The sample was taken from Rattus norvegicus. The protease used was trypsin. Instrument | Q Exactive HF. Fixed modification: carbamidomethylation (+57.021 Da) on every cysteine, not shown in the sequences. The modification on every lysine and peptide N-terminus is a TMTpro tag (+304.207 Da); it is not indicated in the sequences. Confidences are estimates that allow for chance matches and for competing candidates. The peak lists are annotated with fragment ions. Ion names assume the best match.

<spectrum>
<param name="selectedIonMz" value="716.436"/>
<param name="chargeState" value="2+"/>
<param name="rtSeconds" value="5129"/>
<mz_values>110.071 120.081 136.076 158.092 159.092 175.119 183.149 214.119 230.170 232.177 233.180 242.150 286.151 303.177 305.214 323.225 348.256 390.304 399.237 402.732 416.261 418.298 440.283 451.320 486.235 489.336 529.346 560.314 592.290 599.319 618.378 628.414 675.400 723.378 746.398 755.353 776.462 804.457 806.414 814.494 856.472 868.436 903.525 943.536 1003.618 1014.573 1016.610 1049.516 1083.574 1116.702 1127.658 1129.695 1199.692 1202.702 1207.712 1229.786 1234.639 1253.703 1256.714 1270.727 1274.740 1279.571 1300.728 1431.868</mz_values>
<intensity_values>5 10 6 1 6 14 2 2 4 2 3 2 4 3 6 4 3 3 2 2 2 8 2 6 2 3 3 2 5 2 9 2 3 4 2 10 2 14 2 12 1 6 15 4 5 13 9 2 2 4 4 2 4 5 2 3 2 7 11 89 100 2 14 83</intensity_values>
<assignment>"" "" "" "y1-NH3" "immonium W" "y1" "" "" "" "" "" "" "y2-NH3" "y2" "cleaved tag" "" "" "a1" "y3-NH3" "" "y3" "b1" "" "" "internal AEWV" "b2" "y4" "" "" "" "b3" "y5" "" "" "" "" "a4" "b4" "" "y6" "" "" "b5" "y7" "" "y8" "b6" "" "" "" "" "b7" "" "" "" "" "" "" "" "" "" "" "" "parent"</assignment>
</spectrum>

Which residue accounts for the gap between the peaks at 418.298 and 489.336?
A gap of 71.038 fits alanine (A), residue mass 71.037.

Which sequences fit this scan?
* LAEWVLIQR [0.99]

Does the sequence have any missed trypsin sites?
Zero.

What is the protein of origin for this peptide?
Pogo transposable element derived with ZNF domain (Pogz, A0ABK0LDR4), residues 1114 to 1122.